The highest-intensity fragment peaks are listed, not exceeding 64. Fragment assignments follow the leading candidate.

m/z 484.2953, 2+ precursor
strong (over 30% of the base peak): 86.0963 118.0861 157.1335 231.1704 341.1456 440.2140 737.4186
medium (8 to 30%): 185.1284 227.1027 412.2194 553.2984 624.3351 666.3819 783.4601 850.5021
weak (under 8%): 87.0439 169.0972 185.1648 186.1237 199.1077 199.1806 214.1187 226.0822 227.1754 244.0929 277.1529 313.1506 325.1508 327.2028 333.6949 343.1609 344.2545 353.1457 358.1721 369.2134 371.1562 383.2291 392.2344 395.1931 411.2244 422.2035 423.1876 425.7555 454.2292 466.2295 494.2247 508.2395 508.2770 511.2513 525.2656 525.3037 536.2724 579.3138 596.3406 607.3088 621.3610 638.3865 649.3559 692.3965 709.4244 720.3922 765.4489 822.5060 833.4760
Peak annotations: 86.0963: imm L/I | 118.0861: y1 | 157.1335: a2 | 185.1284: b2 | 186.1237: int(NV-CO) | 199.1077: int(PE-CO) | 199.1806: int(IL-CO) | 214.1187: int(NV) | 226.0822: int(EN-H2O) | 227.1027: int(PE) | 227.1754: int(IL) | 231.1704: y2 | 244.0929: int(EN) | 325.1508: int(ENV-H2O) | 327.2028: int(NVI) | 341.1456: int(PEN) | 343.1609: int(ENV) | 344.2545: y3 | 383.2291: a4 | 411.2244: b4 | 440.2140: int(PENV) | 454.2292: int(LPEN) | 508.2395: b5-NH3 | 525.2656: b5 | 553.2984: int(PENVI) | 596.3406: a6 | 607.3088: b6-NH3 | 624.3351: b6 | 666.3819: int(PENVIL) | 709.4244: a7 | 720.3922: b7-NH3 | 737.4186: b7 | 765.4489: y7-H2O | 783.4601: y7 | 822.5060: a8 | 833.4760: b8-NH3 | 850.5021: b8
Peptide candidates: {"ALPENVILV": "firm"}
Modified residues: none; Formula: C45H78N10O13; Theoretical neutral mass: 966.5750 Da; Intensity explained: 86%; Source protein: Phosphofurin acidic cluster sorting protein 1 (PACS1, Q6VY07); Location: 561-569; Protein's organism: Homo sapiens; Order not shown by the fragments: A1-L2, P3-E4

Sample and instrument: The sample material stems from Homo sapiens. Sample conditions: run type: fraction series; strain: SK-N-MC expressing HLA-A*02:01; material: cells; health: Ewing sarcoma; treatment: interferon gamma; dose: 100 IU/mL; time: 24 h; extract: HLA class I peptides (bb7.2 immunoprecipitation); fraction: 6. Which protease was used? None; the peptides were measured undigested. Data were collected with HCD fragmentation on Orbitrap Fusion.